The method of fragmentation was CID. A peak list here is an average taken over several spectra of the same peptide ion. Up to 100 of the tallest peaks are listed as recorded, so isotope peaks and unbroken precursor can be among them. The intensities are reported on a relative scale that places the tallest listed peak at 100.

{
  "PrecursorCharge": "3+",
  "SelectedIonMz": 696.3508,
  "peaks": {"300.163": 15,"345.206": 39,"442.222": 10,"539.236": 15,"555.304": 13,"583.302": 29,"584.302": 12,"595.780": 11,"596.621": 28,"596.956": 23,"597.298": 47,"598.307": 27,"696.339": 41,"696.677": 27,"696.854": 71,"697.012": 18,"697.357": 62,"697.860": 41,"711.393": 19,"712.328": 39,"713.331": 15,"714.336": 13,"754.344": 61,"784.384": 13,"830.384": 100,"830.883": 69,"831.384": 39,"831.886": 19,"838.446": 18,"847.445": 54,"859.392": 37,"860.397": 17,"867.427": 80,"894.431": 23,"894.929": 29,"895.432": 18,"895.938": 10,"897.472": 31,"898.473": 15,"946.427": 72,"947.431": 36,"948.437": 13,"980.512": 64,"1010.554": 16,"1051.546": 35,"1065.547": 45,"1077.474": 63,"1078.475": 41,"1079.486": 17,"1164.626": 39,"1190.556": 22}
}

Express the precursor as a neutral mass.
Take the m/z, subtract 1.00728, multiply what remains by 3, and you get 2086.031 Da.

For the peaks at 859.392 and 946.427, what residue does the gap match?
The peaks are 87.035 apart, matching serine (S) with residue mass 87.032.

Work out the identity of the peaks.
y_15(2+)	830.384
y_8	946.427
y_15(2+)+i	830.883
y_9	1077.474
y_5	597.298
y_9+i	1078.475
prec(3+)	696.339
y_15(2+)+2i	831.384
y_6	712.328
y_7	859.392
y_8+i	947.431
b_8	897.472
int PDGSLL	583.302
y_16(2+)+i	894.929
y_16(3+)	596.621
prec(3+)+i	696.677
y_5+i	598.307
y_16(2+)	894.431
y_16(3+)+i	596.956
y_10	1190.556
y_15(2+)+3i	831.886
prec(3+)+2i	697.012
y_16(2+)+2i	895.432
y_7+i	860.397
y_9+2i	1079.486
b_9	1010.554
b_8+i	898.473
y_6+i	713.331
y_9(2+)	539.236
b_2	300.163
b_7	784.384
y_8+2i	948.437
y_6+2i	714.336
int PDGSLL+i	584.302
y_10(2+)	595.780
y_16(2+)+3i	895.938

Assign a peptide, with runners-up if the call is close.
LWKPDGSLLMSFDGHLDR (99%)